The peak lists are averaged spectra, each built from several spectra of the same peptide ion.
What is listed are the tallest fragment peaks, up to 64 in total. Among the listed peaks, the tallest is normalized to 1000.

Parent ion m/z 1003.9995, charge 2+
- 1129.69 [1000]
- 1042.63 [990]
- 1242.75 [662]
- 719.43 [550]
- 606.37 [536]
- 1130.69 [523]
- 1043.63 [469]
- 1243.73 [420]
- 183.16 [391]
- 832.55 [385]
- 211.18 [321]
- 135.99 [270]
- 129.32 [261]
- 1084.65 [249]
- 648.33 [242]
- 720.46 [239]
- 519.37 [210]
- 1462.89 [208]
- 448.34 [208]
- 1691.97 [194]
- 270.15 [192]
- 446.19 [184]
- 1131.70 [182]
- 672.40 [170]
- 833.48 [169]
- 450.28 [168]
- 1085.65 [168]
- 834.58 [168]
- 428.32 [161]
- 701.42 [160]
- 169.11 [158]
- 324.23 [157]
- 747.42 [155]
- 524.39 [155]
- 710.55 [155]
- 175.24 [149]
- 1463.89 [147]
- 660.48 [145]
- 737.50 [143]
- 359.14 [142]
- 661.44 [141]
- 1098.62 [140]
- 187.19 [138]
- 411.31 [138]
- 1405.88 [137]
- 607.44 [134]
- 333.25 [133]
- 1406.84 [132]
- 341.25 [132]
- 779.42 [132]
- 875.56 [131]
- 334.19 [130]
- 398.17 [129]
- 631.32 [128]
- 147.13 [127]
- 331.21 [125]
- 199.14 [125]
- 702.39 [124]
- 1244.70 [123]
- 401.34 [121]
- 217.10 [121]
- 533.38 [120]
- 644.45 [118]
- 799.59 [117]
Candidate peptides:
1. VSEGGDGYLSPIILSADADK [99%]
PTMs: none | Molecular formula: C87H139N21O33 | Theoretical neutral mass: 2005.9844 Da | Matched intensity: 57% | Bond coverage: 14 of 19
What each peak is:
y1: 147.13
y3: 333.25
y4: 448.34
y5: 519.37
y6: 606.37
y7: 719.43
y8: 832.55
y10: 1042.63
y11: 1129.69
y12: 1242.75
y13: 1405.88
y14: 1462.89
y17: 1691.97
b2: 187.19
y7-18: 701.42
b2-18: 169.11
b8-18: 747.42
a8: 737.50
y6 iso1: 607.44
y7 iso1: 720.46
y8 iso1: 833.48
y10 iso1: 1043.63
y11 iso1: 1130.69
y12 iso1: 1243.73
y13 iso1: 1406.84
y14 iso1: 1463.89

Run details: This one is from Zea mays. Acquired with HCD fragmentation. Expect fragment mass errors of up to 0.5 m/z.